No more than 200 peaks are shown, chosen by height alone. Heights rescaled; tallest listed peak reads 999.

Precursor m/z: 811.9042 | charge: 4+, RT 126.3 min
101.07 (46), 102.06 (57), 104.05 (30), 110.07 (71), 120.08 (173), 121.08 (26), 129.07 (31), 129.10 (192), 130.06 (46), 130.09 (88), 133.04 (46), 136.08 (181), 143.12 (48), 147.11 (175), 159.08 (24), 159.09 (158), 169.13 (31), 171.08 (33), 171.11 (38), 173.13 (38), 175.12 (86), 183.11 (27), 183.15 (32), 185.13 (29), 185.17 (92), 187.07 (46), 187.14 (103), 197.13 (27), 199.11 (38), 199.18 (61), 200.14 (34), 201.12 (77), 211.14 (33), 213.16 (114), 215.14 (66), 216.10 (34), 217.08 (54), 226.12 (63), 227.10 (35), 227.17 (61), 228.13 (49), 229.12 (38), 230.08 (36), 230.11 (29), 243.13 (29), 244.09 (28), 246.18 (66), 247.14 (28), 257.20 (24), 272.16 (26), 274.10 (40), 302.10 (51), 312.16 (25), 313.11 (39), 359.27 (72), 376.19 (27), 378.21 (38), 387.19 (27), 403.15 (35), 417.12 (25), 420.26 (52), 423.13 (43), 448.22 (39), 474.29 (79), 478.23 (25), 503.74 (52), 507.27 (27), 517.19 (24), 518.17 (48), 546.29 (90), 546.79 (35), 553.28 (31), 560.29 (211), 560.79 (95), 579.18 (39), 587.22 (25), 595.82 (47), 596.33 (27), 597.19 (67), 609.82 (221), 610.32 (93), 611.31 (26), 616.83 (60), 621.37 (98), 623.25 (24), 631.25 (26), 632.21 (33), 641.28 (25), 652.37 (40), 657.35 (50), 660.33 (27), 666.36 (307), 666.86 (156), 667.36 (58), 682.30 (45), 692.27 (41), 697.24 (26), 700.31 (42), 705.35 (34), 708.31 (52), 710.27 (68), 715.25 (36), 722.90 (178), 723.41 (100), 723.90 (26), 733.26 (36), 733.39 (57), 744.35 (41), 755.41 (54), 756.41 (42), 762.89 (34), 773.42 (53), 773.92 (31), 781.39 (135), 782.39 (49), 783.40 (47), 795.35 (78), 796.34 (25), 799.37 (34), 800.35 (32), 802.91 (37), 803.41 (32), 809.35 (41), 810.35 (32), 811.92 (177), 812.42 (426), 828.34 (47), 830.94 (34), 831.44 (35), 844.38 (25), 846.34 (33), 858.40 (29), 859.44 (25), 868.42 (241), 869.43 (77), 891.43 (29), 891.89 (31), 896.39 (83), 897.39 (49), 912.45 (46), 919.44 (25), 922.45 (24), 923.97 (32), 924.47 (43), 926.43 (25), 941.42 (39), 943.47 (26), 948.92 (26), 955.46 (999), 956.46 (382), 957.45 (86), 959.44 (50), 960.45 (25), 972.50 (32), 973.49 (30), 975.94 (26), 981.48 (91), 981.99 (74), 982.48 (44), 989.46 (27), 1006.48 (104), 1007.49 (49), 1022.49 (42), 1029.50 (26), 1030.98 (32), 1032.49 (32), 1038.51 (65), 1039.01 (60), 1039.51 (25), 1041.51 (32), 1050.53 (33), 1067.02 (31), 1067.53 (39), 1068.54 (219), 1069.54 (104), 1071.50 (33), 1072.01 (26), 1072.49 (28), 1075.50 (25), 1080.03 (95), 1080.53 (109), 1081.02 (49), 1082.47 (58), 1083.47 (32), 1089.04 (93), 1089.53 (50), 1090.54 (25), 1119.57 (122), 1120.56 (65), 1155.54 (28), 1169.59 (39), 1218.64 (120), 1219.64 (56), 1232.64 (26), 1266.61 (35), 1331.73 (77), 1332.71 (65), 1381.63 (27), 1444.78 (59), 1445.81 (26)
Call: KKYPTDGSEIVLLTDGEDNTISSC[Carbamidomethyl]FDLVK (very strong)
Modifications: carbamidomethylation on C24; Mass error: +0.6 ppm; Explained intensity: 62%; Bond coverage: 22 of 28; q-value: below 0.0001; Observed mass: 3243.588 Da; Order not fixed by the main ion series: P4-D6, G7-E9, T14-D15
Fragment annotation: 102.06 is imm(E) | 120.08 is imm(F) | 121.08 is imm(F) M+1 | 129.10 is b2 2+ | 130.09 is y1-NH3 | 133.04 is imm(C(cam)) | 136.08 is imm(Y) | 147.11 is y1 | 159.08 is internal GE-CO | 171.11 is internal PT-CO | 173.13 is internal IS-CO | 183.11 is internal IS-H2O | 185.17 is internal IV-CO | 187.07 is internal GE | 187.14 is internal LT-CO | 197.13 is internal LT-H2O | 199.11 is internal PT | 199.18 is internal LL-CO | 201.12 is internal IS | 213.16 is internal IV | 215.14 is internal LT | 216.10 is internal NT | 217.08 is internal TD | 227.17 is internal LL | 229.12 is internal DL | 230.08 is internal DN | 243.13 is internal EI | 246.18 is y2 | 257.20 is b2 | 274.10 is internal TDG | 302.10 is internal DGE | 359.27 is y3 | 376.19 is internal FDL | 387.19 is internal GSEI | 403.15 is internal TDGE | 417.12 is internal DGED | 420.26 is b3 | 423.13 is internal C[Carbamidomethyl]FD | 474.29 is y4 | 478.23 is y8 2+ | 503.74 is b9 2+ | 560.29 is b10 2+ | 560.79 is b10 2+ M+1 | 609.82 is b11 2+ | 610.32 is b11 2+ M+1 | 621.37 is y5 | 657.35 is b12-H2O 2+ | 666.36 is b12 2+ | 666.86 is b12 2+ M+1 | 722.90 is b13 2+ | 723.41 is b13 2+ M+1 | 723.90 is b13 2+ M+2 | 733.39 is b6 | 781.39 is y6 | 782.39 is y6 M+1 | 783.40 is y6 M+2 | 830.94 is b15 2+ | 831.44 is b15 2+ M+1 | 859.44 is b16 2+ | 868.42 is y7 | 869.43 is y7 M+1 | 891.89 is y16-H2O 2+ | 923.97 is b17 2+ | 948.92 is y17-NH3 2+ | 955.46 is y8 | 956.46 is y8 M+1 | 957.45 is y8 M+2 | 981.48 is b18 2+ | 981.99 is b18 2+ M+1 | 989.46 is b9-NH3 | 1006.48 is b9 | 1007.49 is b9 M+1 | 1029.50 is b19-H2O 2+ | 1038.51 is b19 2+ | 1039.01 is b19 2+ M+1 | 1039.51 is b19 2+ M+2 | 1050.53 is y9-H2O | 1068.54 is y9 | 1069.54 is y9 M+1 | 1080.03 is b20-H2O 2+ | 1080.53 is b20-H2O 2+ M+1 | 1089.04 is b20 2+ | 1119.57 is b10 | 1120.56 is b10 M+1 | 1169.59 is y10 | 1218.64 is b11 | 1219.64 is b11 M+1 | 1266.61 is y11-NH3 | 1331.73 is b12 | 1381.63 is y12-NH3

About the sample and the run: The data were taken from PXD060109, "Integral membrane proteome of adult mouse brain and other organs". The sample originates from Mus musculus. Conditions of this sample: genotype: wild type; material: intestine; extract: integral membrane fraction (carbonate-extracted); time: adult. Protease for the digest: trypsin.